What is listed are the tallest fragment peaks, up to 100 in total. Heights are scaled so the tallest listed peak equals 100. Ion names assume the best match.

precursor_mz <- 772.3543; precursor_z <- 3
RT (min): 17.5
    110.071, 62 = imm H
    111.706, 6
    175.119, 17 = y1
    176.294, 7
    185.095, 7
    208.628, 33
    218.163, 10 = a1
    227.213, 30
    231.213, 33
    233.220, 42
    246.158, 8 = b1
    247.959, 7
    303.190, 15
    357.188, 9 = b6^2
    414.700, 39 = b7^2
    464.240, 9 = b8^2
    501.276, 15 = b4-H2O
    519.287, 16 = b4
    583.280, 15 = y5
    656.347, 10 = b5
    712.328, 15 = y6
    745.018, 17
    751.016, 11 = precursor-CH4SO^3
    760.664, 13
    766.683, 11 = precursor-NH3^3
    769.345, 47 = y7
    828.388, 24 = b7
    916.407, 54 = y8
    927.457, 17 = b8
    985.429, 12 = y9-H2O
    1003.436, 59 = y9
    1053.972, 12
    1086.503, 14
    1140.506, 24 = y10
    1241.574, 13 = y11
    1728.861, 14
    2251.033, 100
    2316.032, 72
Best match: (+144.10)-TTTAHGDVM(+15.99)THSFGEGYSTR
Est. probability: 99%
Other candidates: -
Mods: an iTRAQ 4-plex tag on the N-terminus and oxidation on M9
Elemental formula: C94[13C]3H147N28[15N]O35S
Mass error: +0.2 ppm
Explained intensity: 54%
Stretches of unproven order: T2-A4, G16-T19

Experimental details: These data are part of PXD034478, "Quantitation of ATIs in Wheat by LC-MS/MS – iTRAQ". Species in the dataset: Triticum aestivum and Triticum turgidum subsp. durum. Experimental condition: material: wholemeal flour (grain); extract: total extractable protein (50% 1-propanol, Tris-HCl, DTT), tryptic peptides; itraq mix: control cultivar (114, 116) and ATI-silenced line (115, 117). Digestion was done with trypsin. The peptides were measured on Q Exactive HF.